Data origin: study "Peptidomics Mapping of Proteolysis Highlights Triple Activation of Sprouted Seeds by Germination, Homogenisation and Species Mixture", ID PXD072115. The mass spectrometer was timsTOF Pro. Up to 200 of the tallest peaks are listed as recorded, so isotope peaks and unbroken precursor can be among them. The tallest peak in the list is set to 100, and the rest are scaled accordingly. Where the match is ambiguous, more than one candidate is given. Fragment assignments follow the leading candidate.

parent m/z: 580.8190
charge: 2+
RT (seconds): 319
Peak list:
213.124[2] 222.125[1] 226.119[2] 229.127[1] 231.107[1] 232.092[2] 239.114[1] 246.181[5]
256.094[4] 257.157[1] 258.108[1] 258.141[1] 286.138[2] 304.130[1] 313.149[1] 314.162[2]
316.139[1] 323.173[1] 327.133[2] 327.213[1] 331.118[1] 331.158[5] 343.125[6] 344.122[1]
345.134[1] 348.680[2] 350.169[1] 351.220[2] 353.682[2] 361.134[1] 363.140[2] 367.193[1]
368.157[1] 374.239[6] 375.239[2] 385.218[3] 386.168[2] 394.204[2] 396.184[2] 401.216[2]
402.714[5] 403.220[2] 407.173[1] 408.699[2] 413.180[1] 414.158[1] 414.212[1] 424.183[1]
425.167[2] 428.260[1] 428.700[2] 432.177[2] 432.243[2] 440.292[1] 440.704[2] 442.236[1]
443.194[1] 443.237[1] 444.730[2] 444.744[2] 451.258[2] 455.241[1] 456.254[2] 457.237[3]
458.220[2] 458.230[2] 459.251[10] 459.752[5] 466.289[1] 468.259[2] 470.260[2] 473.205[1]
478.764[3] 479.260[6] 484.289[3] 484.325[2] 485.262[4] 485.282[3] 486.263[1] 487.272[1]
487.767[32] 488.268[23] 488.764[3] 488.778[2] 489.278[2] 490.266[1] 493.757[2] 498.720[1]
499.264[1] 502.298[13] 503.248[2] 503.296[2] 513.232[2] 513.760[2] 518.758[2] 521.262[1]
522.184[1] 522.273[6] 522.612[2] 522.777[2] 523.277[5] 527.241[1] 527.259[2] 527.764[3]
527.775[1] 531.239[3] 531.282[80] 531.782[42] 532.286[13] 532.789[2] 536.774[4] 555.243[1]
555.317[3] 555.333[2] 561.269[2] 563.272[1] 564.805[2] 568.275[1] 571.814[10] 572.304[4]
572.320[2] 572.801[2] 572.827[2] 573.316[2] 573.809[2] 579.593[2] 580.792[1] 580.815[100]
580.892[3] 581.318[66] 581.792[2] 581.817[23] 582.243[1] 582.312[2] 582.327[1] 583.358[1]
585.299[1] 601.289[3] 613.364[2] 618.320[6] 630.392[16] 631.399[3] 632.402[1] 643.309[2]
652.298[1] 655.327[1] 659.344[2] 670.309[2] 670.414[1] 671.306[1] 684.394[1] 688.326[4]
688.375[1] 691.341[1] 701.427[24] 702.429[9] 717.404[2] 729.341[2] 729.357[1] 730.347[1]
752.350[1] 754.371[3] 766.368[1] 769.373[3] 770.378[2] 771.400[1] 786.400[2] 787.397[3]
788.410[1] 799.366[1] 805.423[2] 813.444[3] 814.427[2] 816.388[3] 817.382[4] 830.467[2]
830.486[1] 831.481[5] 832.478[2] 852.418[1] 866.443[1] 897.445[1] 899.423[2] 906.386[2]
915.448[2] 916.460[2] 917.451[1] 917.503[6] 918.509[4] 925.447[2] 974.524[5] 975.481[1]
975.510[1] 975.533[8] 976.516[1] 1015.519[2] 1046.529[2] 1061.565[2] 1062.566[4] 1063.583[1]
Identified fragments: 226.119 [b3-H2O], 232.092 [internal SGS], 246.181 [y2], 313.149 [b4-H2O], 331.158 [b4], 351.220 [y6^2+], 361.134 [internal SGSE], 374.239 [y3], 375.239 [y3 13C], 385.218 [internal KQQ], 394.204 [b8^2+], 456.254 [internal AKQQ], 457.237 [internal EAKQ], 458.230 [b9^2+], 459.251 [y8^2+], 459.752 [y8^2+ 13C], 478.764 [y9-H2O^2+], 479.260 [y9-NH3^2+], 484.289 [y4-H2O], 487.767 [y9^2+], 488.268 [y9^2+ 13C], 502.298 [y4], 503.248 [a6], 513.232 [b6-H2O], 522.273 [y10-H2O^2+], 522.777 [y10-H2O^2+ 13C], 531.239 [b6], 531.282 [y10^2+], 531.782 [y10^2+ 13C], 532.286 [y10^2+ 13C2], 532.789 [y10^2+ 13C3], 571.814 [parent-H2O^2+], 572.304 [parent-NH3^2+], 572.320 [parent-H2O^2+ 13C], 572.801 [parent-NH3^2+ 13C], 580.815 [parent^2+], 581.318 [parent^2+ 13C], 581.817 [parent^2+ 13C2], 613.364 [y5-NH3], 630.392 [y5], 631.399 [y5 13C], 632.402 [y5 13C2], 659.344 [b7], 684.394 [y6-NH3], 701.427 [y6], 702.429 [y6 13C], 769.373 [b8-H2O], 770.378 [b8-H2O 13C], 787.397 [b8], 813.444 [y7-NH3], 830.467 [y7], 897.445 [b9-H2O], 915.448 [b9], 917.503 [y8], 918.509 [y8 13C], 974.524 [y9], 1061.565 [y10]
Top hit: VSGSEAKQQVK
Certainty: 0.99
Lower-ranked matches: none
Mass error: +3.2 ppm
Matched intensity: 69%
Backbone bonds with an ion: 9 of 10
Organism: Cicer arietinum
Precursor neutral mass: 1159.623 Da
Cleavage: one end was not made by the enzyme